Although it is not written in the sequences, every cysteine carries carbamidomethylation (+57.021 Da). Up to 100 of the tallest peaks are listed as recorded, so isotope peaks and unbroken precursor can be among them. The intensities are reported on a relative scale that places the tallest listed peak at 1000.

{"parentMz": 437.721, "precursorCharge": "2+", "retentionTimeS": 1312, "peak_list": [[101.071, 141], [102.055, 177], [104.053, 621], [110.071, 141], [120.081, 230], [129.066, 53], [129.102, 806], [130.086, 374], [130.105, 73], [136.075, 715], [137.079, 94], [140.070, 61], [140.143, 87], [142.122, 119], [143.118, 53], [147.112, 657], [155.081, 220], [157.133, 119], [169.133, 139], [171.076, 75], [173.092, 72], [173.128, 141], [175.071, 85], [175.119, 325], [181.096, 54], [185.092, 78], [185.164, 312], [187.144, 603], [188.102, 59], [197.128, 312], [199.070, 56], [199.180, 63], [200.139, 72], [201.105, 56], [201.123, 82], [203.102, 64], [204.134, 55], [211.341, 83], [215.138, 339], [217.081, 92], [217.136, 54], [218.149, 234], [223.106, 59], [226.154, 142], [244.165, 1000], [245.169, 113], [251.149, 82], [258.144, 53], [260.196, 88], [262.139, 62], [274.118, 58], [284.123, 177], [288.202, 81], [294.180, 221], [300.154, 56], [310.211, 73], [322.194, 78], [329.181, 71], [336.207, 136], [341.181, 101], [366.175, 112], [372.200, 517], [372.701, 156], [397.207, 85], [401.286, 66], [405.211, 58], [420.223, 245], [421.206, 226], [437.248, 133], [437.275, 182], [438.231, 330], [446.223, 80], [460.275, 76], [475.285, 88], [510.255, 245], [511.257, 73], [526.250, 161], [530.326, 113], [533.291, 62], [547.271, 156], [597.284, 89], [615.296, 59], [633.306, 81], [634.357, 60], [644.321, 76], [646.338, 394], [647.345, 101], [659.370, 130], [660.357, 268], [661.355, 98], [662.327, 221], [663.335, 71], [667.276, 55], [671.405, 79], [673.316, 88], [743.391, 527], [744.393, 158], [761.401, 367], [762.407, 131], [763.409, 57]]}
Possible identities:
1) MPGELEAK | firm, 99%
Modifications: none
Elemental formula: C37H63N9O13S
Monoisotopic mass: 873.4266 Da
Matched intensity: 33%
Bonds covered: 5 of 7
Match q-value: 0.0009
Neutral mass: 873.427 Da
Order taken from the database: G3-E4, L5-E6
Fragment assignments: 147.112 = y1, 218.149 = y2, 460.275 = y4, 646.338 = y6, 743.391 = y7, 372.200 = y7 2+, 129.102 = y1-H2O, 130.086 = y1-NH3, 200.139 = y2-H2O, 201.123 = y2-NH3, 329.181 = y3-H2O, 201.105 = a2, 284.123 = internal-PGE, 300.154 = internal-GEL, 397.207 = internal-PGEL, 526.250 = internal-PGELE, 597.284 = internal-PGELEA, 102.055 = E immonium, 104.053 = M immonium, 130.105 = y1-H2O isotope, 372.701 = y7 2+ isotope, 647.345 = y6 isotope, 744.393 = y7 isotope
Probably co-isolated: ITLTSDPK, 2+, precursor 437.75. Ions: 215.138 = b2, 244.165 = y2, 446.223 = y4, 547.271 = y5, 660.357 = y6, 761.401 = y7

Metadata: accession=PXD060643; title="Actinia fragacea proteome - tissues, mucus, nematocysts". Source species: Actinia fragacea. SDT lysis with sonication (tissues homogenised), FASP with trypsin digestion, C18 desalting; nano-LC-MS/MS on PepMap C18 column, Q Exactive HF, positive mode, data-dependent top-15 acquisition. Proteolysis was carried out with trypsin. The measurements were made on Q Exactive HF.